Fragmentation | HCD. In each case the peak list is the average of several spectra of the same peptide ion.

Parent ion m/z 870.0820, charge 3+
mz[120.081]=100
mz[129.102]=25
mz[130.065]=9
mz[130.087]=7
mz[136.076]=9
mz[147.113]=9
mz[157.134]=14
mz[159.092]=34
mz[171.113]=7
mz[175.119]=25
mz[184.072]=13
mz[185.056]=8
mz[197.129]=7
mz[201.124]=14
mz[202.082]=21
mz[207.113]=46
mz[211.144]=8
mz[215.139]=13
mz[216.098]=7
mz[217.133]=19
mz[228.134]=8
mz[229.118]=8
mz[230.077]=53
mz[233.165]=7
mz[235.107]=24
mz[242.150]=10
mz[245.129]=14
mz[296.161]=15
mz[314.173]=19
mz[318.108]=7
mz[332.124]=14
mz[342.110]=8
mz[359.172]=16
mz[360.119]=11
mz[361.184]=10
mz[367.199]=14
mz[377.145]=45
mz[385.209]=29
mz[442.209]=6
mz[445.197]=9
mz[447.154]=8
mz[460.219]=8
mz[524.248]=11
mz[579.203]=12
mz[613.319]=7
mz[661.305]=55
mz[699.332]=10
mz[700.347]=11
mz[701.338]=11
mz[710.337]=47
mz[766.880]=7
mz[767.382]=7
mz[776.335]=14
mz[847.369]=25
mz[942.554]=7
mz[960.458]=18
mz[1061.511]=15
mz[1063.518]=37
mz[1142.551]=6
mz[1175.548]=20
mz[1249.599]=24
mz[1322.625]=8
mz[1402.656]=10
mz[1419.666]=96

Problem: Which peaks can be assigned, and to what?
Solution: y1 = 175.119, y3 = 361.184, y4 = 524.248, y5 = 661.305, y6 = 776.335, y7 = 847.369, y8 = 960.458, y9 = 1061.511, y10 = 1175.548, y11 = 1322.625, y12 = 1419.666, y12++ = 710.337, y13++ = 766.880, b2 = 230.077, b3 = 377.145, b5 = 579.203, y12-H2O++ = 701.338, b3-NH3 = 360.119, b4-NH3 = 447.154, a2 = 202.082, internal TL-H2O = 197.129, internal DI-CO = 201.124, internal FS-CO = 207.113, internal IP = 211.144, internal TL = 215.139, internal NT = 216.098, internal PF-CO = 217.133, internal DI = 229.118, internal FS = 235.107, internal PF = 245.129, internal ELA-H2O = 296.161, internal ELA = 314.173, internal PFN = 359.172, internal ELAA = 385.209, internal SDIE = 445.197, internal PFNT = 460.219, imm F = 120.081, imm Y = 136.076, y13++ isotope = 767.382

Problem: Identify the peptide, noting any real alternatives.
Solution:
* NDFSDIELAAIPFNTLADHYGER - secure